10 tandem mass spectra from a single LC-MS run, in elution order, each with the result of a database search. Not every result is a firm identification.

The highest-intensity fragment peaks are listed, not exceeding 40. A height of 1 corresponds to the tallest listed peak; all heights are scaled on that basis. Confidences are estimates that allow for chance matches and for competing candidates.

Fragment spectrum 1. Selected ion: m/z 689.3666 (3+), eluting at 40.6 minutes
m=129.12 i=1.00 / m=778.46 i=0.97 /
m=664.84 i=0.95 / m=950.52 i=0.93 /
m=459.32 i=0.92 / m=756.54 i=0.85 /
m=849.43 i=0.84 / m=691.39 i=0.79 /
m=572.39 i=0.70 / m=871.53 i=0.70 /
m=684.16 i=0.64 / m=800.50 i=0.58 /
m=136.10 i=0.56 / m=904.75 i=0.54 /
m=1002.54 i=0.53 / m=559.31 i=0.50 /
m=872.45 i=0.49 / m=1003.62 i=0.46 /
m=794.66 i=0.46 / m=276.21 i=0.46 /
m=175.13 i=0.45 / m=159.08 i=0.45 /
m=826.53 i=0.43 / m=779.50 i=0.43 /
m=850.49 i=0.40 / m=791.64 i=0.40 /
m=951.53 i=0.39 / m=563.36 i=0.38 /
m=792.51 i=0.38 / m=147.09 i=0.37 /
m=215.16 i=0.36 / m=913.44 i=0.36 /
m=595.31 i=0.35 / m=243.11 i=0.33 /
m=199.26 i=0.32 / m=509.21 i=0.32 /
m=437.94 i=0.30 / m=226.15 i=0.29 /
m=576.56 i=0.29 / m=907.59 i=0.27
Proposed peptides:
1. KQSGSAAGLAMITASGATVTSR at M+1 (99%)
Monoisotopic mass: 2064.0634 Da; Cleavages seen: 11 of 21; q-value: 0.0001; From protein: Neuron navigator 2 (Nav2, V9GXT3)
Peak annotations:
m=129.12 i=1.00 b2++ / m=778.46 i=0.97 y8 /
m=664.84 i=0.95 none / m=950.52 i=0.93 y10 /
m=459.32 i=0.92 none / m=756.54 i=0.85 none /
m=849.43 i=0.84 y9 / m=691.39 i=0.79 y7 /
m=572.39 i=0.70 none / m=871.53 i=0.70 b10 /
m=684.16 i=0.64 none / m=800.50 i=0.58 b9 /
m=136.10 i=0.56 none / m=904.75 i=0.54 none /
m=1002.54 i=0.53 b11 / m=559.31 i=0.50 b6 /
m=872.45 i=0.49 b10 isotope / m=1003.62 i=0.46 none /
m=794.66 i=0.46 none / m=276.21 i=0.46 none /
m=175.13 i=0.45 y1 / m=159.08 i=0.45 none /
m=826.53 i=0.43 none / m=779.50 i=0.43 y8 isotope /
m=850.49 i=0.40 y9 isotope / m=791.64 i=0.40 none /
m=951.53 i=0.39 y10 isotope / m=563.36 i=0.38 y5 /
m=792.51 i=0.38 none / m=147.09 i=0.37 none /
m=215.16 i=0.36 none / m=913.44 i=0.36 none /
m=595.31 i=0.35 none / m=243.11 i=0.33 none /
m=199.26 i=0.32 none / m=509.21 i=0.32 none /
m=437.94 i=0.30 none / m=226.15 i=0.29 none /
m=576.56 i=0.29 none / m=907.59 i=0.27 none

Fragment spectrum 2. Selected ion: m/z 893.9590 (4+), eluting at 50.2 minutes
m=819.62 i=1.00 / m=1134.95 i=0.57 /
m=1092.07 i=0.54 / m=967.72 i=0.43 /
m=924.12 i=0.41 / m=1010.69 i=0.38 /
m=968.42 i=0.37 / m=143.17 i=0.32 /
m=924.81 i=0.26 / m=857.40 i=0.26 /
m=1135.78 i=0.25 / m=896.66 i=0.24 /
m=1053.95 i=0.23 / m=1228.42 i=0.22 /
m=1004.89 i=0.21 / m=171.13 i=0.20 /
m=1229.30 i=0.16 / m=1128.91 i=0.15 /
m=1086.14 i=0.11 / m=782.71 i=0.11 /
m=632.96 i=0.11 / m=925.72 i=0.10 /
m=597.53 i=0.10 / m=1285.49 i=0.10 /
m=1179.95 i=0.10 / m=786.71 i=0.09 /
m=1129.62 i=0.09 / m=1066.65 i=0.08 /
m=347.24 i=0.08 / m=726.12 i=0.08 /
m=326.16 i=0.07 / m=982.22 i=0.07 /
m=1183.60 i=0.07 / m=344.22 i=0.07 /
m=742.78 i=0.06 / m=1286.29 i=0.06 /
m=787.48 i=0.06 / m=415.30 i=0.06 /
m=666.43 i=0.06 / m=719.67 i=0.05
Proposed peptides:
1. AVEDEQMTVNPPEKVDPELPKPLRNDQEVVR at M+1 (75%)
2. other (25%)
Peak annotations:
m=819.62 i=1.00 none / m=1134.95 i=0.57 y29+++ /
m=1092.07 i=0.54 none / m=967.72 i=0.43 y25+++ /
m=924.12 i=0.41 y24+++ / m=1010.69 i=0.38 y26+++ /
m=968.42 i=0.37 none / m=143.17 i=0.32 a2 /
m=924.81 i=0.26 none / m=857.40 i=0.26 y22+++ /
m=1135.78 i=0.25 none / m=896.66 i=0.24 none /
m=1053.95 i=0.23 none / m=1228.42 i=0.22 y21++ /
m=1004.89 i=0.21 b18++ / m=171.13 i=0.20 b2 /
m=1229.30 i=0.16 none / m=1128.91 i=0.15 none /
m=1086.14 i=0.11 none / m=782.71 i=0.11 y13++ /
m=632.96 i=0.11 none / m=925.72 i=0.10 none /
m=597.53 i=0.10 y15+++ / m=1285.49 i=0.10 y22++ /
m=1179.95 i=0.10 y20++ / m=786.71 i=0.09 none /
m=1129.62 i=0.09 none / m=1066.65 i=0.08 y18++ /
m=347.24 i=0.08 none / m=726.12 i=0.08 y12++ /
m=326.16 i=0.07 none / m=982.22 i=0.07 none /
m=1183.60 i=0.07 none / m=344.22 i=0.07 none /
m=742.78 i=0.06 none / m=1286.29 i=0.06 none /
m=787.48 i=0.06 none / m=415.30 i=0.06 b4 /
m=666.43 i=0.06 none / m=719.67 i=0.05 none

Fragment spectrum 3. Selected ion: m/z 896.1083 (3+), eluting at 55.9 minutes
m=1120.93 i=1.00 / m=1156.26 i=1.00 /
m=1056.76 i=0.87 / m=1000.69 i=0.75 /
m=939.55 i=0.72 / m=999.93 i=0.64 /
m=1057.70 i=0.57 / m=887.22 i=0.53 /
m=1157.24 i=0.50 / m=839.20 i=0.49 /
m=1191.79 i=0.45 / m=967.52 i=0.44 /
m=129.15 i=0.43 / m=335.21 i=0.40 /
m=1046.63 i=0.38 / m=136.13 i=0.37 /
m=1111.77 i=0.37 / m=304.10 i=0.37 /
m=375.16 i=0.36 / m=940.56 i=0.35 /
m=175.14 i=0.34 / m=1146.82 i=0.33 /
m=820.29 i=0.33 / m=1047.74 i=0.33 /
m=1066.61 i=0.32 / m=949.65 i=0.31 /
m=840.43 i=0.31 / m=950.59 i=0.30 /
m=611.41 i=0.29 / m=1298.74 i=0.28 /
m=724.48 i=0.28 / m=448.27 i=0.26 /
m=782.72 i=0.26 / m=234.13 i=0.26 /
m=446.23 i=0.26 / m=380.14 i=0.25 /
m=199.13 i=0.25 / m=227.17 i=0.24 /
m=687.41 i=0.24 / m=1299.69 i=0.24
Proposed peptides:
1. GDMAAQITTRQETTDVQDLYITSK at M+1 (99%)
Monoisotopic mass: 2684.2963 Da; Cleavages seen: 13 of 23; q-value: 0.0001; From protein: Microtubule-actin cross-linking factor 1, isoforms 1/2/3/4 (Macf1, Q9QXZ0)
Peak annotations:
m=1120.93 i=1.00 y19++ / m=1156.26 i=1.00 y20++ /
m=1056.76 i=0.87 y18++ / m=1000.69 i=0.75 none /
m=939.55 i=0.72 none / m=999.93 i=0.64 y17++ /
m=1057.70 i=0.57 none / m=887.22 i=0.53 none /
m=1157.24 i=0.50 none / m=839.20 i=0.49 none /
m=1191.79 i=0.45 y21++ / m=967.52 i=0.44 y8 /
m=129.15 i=0.43 y1-H2O / m=335.21 i=0.40 y3 /
m=1046.63 i=0.38 none / m=136.13 i=0.37 imm. Y /
m=1111.77 i=0.37 none / m=304.10 i=0.37 b3 /
m=375.16 i=0.36 b4 / m=940.56 i=0.35 none /
m=175.14 i=0.34 none / m=1146.82 i=0.33 none /
m=820.29 i=0.33 none / m=1047.74 i=0.33 none /
m=1066.61 i=0.32 y9 / m=949.65 i=0.31 y16++ /
m=840.43 i=0.31 none / m=950.59 i=0.30 none /
m=611.41 i=0.29 y5 / m=1298.74 i=0.28 none /
m=724.48 i=0.28 y6 / m=448.27 i=0.26 y4 /
m=782.72 i=0.26 none / m=234.13 i=0.26 y2 /
m=446.23 i=0.26 b5 / m=380.14 i=0.25 none /
m=199.13 i=0.25 none / m=227.17 i=0.24 none /
m=687.41 i=0.24 b7 / m=1299.69 i=0.24 none

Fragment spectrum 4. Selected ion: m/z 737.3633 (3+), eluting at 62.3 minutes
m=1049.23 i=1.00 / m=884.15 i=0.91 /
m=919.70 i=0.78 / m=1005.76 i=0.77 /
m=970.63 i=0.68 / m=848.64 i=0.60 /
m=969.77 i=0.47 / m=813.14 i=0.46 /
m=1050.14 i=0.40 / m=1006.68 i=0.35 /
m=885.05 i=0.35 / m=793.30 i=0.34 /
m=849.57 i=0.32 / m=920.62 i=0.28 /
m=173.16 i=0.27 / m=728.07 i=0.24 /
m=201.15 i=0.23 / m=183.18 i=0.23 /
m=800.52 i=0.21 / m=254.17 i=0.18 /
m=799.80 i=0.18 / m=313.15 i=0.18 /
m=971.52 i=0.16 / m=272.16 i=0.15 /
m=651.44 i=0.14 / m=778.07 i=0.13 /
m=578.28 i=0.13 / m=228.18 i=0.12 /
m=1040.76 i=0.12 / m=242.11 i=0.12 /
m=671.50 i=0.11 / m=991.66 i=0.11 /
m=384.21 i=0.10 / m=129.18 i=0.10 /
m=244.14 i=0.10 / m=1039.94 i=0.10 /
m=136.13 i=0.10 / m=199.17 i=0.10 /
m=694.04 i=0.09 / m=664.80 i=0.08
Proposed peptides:
1. ISATAAAAVLS[-18.0106]REPYM[+15.9949]CVQCK (20%)
2. ISATAAAAVLSRE[-18.0106]PYM[+15.9949]CVQCK (15%)
3. other (65%)
Peak annotations, assuming the first:
m=1049.23 i=1.00 y20++ / m=884.15 i=0.91 y16++ /
m=919.70 i=0.78 y17++ / m=1005.76 i=0.77 y19++ /
m=970.63 i=0.68 none / m=848.64 i=0.60 y15++ /
m=969.77 i=0.47 y18++ / m=813.14 i=0.46 y14++ /
m=1050.14 i=0.40 none / m=1006.68 i=0.35 none /
m=885.05 i=0.35 none / m=793.30 i=0.34 none /
m=849.57 i=0.32 none / m=920.62 i=0.28 none /
m=173.16 i=0.27 a2 / m=728.07 i=0.24 y12++ /
m=201.15 i=0.23 b2 / m=183.18 i=0.23 b2-H2O /
m=800.52 i=0.21 none / m=254.17 i=0.18 b3-H2O /
m=799.80 i=0.18 none / m=313.15 i=0.18 none /
m=971.52 i=0.16 none / m=272.16 i=0.15 b3 /
m=651.44 i=0.14 none / m=778.07 i=0.13 none /
m=578.28 i=0.13 none / m=228.18 i=0.12 none /
m=1040.76 i=0.12 none / m=242.11 i=0.12 none /
m=671.50 i=0.11 y11++ / m=991.66 i=0.11 none /
m=384.21 i=0.10 none / m=129.18 i=0.10 y1-H2O /
m=244.14 i=0.10 a3 / m=1039.94 i=0.10 none /
m=136.13 i=0.10 imm. Y / m=199.17 i=0.10 none /
m=694.04 i=0.09 none / m=664.80 i=0.08 none

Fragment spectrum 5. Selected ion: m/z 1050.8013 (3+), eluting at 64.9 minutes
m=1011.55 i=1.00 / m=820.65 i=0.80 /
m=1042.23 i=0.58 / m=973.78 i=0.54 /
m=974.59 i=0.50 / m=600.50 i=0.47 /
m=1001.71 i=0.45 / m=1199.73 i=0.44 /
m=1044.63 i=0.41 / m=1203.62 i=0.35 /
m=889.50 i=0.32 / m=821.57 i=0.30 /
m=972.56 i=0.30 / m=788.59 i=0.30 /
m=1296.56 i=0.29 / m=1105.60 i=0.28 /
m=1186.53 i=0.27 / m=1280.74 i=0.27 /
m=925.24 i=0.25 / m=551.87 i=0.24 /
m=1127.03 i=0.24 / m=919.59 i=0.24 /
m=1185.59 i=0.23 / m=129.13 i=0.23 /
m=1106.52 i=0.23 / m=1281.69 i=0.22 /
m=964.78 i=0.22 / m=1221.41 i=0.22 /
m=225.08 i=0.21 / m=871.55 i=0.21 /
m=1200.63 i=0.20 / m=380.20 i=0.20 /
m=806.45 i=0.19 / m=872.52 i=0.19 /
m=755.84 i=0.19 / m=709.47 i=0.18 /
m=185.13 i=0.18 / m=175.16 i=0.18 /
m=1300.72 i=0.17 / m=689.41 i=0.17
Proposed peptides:
1. HSVEVTNCFSVPHNESEDEVAVDMEFAK at M+1 (30%)
2. other (70%)
Peak annotations:
m=1011.55 i=1.00 none / m=820.65 i=0.80 none /
m=1042.23 i=0.58 none / m=973.78 i=0.54 y17++ /
m=974.59 i=0.50 none / m=600.50 i=0.47 none /
m=1001.71 i=0.45 none / m=1199.73 i=0.44 none /
m=1044.63 i=0.41 precursor-H2O+++ / m=1203.62 i=0.35 b11 /
m=889.50 i=0.32 none / m=821.57 i=0.30 none /
m=972.56 i=0.30 none / m=788.59 i=0.30 none /
m=1296.56 i=0.29 none / m=1105.60 i=0.28 none /
m=1186.53 i=0.27 b11-NH3 / m=1280.74 i=0.27 none /
m=925.24 i=0.25 y16++ / m=551.87 i=0.24 none /
m=1127.03 i=0.24 none / m=919.59 i=0.24 none /
m=1185.59 i=0.23 b11-H2O / m=129.13 i=0.23 y1-H2O /
m=1106.52 i=0.23 none / m=1281.69 i=0.22 none /
m=964.78 i=0.22 none / m=1221.41 i=0.22 none /
m=225.08 i=0.21 b2 / m=871.55 i=0.21 none /
m=1200.63 i=0.20 none / m=380.20 i=0.20 none /
m=806.45 i=0.19 none / m=872.52 i=0.19 none /
m=755.84 i=0.19 none / m=709.47 i=0.18 none /
m=185.13 i=0.18 none / m=175.16 i=0.18 none /
m=1300.72 i=0.17 b12 / m=689.41 i=0.17 none

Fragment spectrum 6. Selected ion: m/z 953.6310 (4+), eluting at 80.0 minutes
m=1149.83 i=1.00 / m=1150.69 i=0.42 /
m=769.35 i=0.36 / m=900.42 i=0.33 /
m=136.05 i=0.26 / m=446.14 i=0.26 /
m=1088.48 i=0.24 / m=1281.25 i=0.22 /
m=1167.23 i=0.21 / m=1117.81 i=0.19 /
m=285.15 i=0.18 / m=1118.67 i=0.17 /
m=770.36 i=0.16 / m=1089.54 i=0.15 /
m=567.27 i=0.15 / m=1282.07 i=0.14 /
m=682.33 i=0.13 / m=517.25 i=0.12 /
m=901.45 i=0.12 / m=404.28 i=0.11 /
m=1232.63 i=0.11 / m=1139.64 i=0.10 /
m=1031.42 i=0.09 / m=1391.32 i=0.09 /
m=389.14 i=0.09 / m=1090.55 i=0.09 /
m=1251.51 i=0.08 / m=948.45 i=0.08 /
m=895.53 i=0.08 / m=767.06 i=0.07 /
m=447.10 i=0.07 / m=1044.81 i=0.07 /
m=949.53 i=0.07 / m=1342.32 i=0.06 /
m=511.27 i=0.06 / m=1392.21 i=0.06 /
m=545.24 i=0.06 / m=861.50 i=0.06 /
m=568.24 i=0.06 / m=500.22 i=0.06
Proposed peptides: unidentified

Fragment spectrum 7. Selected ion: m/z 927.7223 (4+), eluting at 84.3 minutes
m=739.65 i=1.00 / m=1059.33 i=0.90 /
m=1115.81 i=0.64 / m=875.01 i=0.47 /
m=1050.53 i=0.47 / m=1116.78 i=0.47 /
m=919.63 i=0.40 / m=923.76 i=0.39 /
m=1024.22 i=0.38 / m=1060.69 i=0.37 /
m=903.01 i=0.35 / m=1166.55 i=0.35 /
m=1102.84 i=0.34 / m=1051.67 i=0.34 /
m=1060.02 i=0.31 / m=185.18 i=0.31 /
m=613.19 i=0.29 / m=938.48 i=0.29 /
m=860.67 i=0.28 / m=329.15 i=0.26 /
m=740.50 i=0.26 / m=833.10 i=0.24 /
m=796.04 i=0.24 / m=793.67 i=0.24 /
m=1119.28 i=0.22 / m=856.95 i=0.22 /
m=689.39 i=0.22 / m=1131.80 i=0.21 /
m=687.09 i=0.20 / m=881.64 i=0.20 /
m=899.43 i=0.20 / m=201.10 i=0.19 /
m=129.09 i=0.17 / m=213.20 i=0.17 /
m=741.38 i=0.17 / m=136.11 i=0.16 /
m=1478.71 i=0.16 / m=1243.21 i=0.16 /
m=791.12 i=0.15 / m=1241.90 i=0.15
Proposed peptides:
1. VLAGLLHLGNVHFVDSEDEALPCQVMDDTKVSVR at M+1 (80%)
2. VLAGLLHLGN[+0.9840]VHFVDSEDEALPCQVMDDTKVSVR (10%)
From protein: Unconventional myosin-XIX (Myo19, Q5SV80)
Peak annotations, assuming the first:
m=739.65 i=1.00 y13++ / m=1059.33 i=0.90 b20++ /
m=1115.81 i=0.64 b21++ / m=875.01 i=0.47 none /
m=1050.53 i=0.47 y9 / m=1116.78 i=0.47 none /
m=919.63 i=0.40 y8 / m=923.76 i=0.39 none /
m=1024.22 i=0.38 none / m=1060.69 i=0.37 none /
m=903.01 i=0.35 none / m=1166.55 i=0.35 none /
m=1102.84 i=0.34 none / m=1051.67 i=0.34 y9 isotope /
m=1060.02 i=0.31 none / m=185.18 i=0.31 a2 /
m=613.19 i=0.29 b12++ / m=938.48 i=0.29 none /
m=860.67 i=0.28 none / m=329.15 i=0.26 none /
m=740.50 i=0.26 none / m=833.10 i=0.24 none /
m=796.04 i=0.24 y14++ / m=793.67 i=0.24 b15++ /
m=1119.28 i=0.22 y20++ / m=856.95 i=0.22 none /
m=689.39 i=0.22 y6 / m=1131.80 i=0.21 y10-H2O /
m=687.09 i=0.20 none / m=881.64 i=0.20 none /
m=899.43 i=0.20 none / m=201.10 i=0.19 none /
m=129.09 i=0.17 none / m=213.20 i=0.17 b2 /
m=741.38 i=0.17 none / m=136.11 i=0.16 none /
m=1478.71 i=0.16 none / m=1243.21 i=0.16 none /
m=791.12 i=0.15 none / m=1241.90 i=0.15 none

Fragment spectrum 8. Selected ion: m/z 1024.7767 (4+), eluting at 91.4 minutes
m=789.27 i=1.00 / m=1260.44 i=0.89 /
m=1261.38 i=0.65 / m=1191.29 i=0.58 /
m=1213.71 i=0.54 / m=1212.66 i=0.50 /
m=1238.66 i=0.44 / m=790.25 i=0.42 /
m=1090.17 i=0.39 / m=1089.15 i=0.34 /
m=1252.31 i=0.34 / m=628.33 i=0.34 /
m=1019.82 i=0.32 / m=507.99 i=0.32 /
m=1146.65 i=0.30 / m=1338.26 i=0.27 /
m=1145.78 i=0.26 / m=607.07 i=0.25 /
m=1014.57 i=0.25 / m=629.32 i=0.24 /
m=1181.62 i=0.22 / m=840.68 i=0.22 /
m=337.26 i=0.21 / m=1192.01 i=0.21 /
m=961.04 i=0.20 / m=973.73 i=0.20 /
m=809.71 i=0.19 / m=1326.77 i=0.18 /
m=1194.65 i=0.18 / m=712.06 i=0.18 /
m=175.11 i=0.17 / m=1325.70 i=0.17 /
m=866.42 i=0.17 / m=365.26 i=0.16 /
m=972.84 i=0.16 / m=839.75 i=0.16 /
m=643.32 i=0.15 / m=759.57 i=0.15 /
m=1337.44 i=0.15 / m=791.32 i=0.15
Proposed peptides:
1. RVEDESLDNTWLNRTDTMIQTPGPLPTPQLTSTVLR at M+1 (85%)
2. other (15%)
Monoisotopic mass: 4094.0743 Da; Cleavages seen: 11 of 35; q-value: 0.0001; From protein: Cohesin subunit SA-1 (Stag1, Q9D3E6)
Peak annotations:
m=789.27 i=1.00 y7 / m=1260.44 i=0.89 b21++ /
m=1261.38 i=0.65 none / m=1191.29 i=0.58 none /
m=1213.71 i=0.54 none / m=1212.66 i=0.50 y11 /
m=1238.66 i=0.44 none / m=790.25 i=0.42 y7 isotope /
m=1090.17 i=0.39 none / m=1089.15 i=0.34 b18++ /
m=1252.31 i=0.34 none / m=628.33 i=0.34 none /
m=1019.82 i=0.32 none / m=507.99 i=0.32 y9++ /
m=1146.65 i=0.30 none / m=1338.26 i=0.27 none /
m=1145.78 i=0.26 b19++ / m=607.07 i=0.25 y11++ /
m=1014.57 i=0.25 y9 / m=629.32 i=0.24 none /
m=1181.62 i=0.22 none / m=840.68 i=0.22 b21+++ /
m=337.26 i=0.21 none / m=1192.01 i=0.21 none /
m=961.04 i=0.20 none / m=973.73 i=0.20 none /
m=809.71 i=0.19 none / m=1326.77 i=0.18 none /
m=1194.65 i=0.18 y11-H2O / m=712.06 i=0.18 y13++ /
m=175.11 i=0.17 y1 / m=1325.70 i=0.17 y12 /
m=866.42 i=0.17 none / m=365.26 i=0.16 none /
m=972.84 i=0.16 b16++ / m=839.75 i=0.16 y16++ /
m=643.32 i=0.15 none / m=759.57 i=0.15 none /
m=1337.44 i=0.15 b23++ / m=791.32 i=0.15 none

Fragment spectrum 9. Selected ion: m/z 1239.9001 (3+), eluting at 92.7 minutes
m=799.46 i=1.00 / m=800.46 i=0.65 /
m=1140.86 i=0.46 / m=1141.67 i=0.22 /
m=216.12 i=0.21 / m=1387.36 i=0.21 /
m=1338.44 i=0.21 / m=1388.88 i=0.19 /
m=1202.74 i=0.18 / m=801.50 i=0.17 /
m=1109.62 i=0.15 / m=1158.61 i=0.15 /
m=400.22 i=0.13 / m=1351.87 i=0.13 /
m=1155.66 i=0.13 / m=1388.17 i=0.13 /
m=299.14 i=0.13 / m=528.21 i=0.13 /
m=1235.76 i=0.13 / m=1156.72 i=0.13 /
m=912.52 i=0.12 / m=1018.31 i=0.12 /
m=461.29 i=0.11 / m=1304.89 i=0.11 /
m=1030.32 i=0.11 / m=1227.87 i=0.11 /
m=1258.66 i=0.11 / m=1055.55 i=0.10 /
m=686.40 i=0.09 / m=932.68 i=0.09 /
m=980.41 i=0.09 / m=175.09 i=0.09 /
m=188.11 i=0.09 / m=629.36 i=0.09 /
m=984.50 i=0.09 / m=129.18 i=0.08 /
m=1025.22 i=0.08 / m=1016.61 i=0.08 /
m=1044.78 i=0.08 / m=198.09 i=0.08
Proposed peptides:
1. NTTTGASAAAVASLVSGPLSHSASFSSPMGS[+79.9663]TEDLNSK (45%)
2. NTTTGASAAAVASLVSGPLSHSASFSSPMGST[+79.9663]EDLNSK (25%)
3. NTTTGASAAAVASLVSGPLSHSASFSSPMGSTEDLNS[+79.9663]K (10%)
4. other (20%)
Peak annotations, assuming the first:
m=799.46 i=1.00 none / m=800.46 i=0.65 none /
m=1140.86 i=0.46 none / m=1141.67 i=0.22 none /
m=216.12 i=0.21 b2 / m=1387.36 i=0.21 y27++ /
m=1338.44 i=0.21 y27-H3PO4++ / m=1388.88 i=0.19 none /
m=1202.74 i=0.18 none / m=801.50 i=0.17 none /
m=1109.62 i=0.15 y22-H3PO4++ / m=1158.61 i=0.15 y22++ /
m=400.22 i=0.13 b4-H2O / m=1351.87 i=0.13 y26++ /
m=1155.66 i=0.13 none / m=1388.17 i=0.13 none /
m=299.14 i=0.13 b3-H2O / m=528.21 i=0.13 b6-H2O /
m=1235.76 i=0.13 none / m=1156.72 i=0.13 none /
m=912.52 i=0.12 none / m=1018.31 i=0.12 none /
m=461.29 i=0.11 y4 / m=1304.89 i=0.11 none /
m=1030.32 i=0.11 y9 / m=1227.87 i=0.11 none /
m=1258.66 i=0.11 y11 / m=1055.55 i=0.10 none /
m=686.40 i=0.09 b8-H2O / m=932.68 i=0.09 y18-H3PO4++ or y9-H3PO4 /
m=980.41 i=0.09 none / m=175.09 i=0.09 none /
m=188.11 i=0.09 a2 / m=629.36 i=0.09 none /
m=984.50 i=0.09 none / m=129.18 i=0.08 y1-H2O /
m=1025.22 i=0.08 y19++ / m=1016.61 i=0.08 b12 /
m=1044.78 i=0.08 none / m=198.09 i=0.08 b2-H2O

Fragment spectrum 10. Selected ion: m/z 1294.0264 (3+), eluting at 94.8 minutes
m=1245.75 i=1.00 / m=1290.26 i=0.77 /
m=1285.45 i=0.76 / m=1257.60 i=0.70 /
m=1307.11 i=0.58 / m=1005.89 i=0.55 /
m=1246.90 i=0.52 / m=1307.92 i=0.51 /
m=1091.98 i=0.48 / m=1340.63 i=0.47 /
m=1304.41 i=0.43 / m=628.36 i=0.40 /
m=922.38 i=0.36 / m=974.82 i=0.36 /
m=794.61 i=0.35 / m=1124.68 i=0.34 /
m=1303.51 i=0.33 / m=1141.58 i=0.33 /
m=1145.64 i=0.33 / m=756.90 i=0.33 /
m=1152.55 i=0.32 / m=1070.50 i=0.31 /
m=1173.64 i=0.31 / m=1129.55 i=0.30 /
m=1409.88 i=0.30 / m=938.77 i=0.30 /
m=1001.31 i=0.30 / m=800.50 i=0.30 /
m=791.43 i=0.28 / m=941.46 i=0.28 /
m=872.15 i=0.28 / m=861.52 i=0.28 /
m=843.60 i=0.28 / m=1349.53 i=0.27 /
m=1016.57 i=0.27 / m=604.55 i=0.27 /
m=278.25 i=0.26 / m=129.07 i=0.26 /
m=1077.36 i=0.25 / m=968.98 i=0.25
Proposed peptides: unknown

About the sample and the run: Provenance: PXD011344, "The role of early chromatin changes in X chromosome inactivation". Derived from Mus musculus. Recorded for this sample: strain: TX1072 female embryonic stem cell line or derived clone; material: embryonic stem cell nuclear extract; extract: anti-FLAG immunoprecipitation, on-bead digest. For digestion, trypsin was used. Data were collected with HCD fragmentation on Orbitrap Fusion. Fragments were measured at unit resolution, so match them within 0.5 m/z.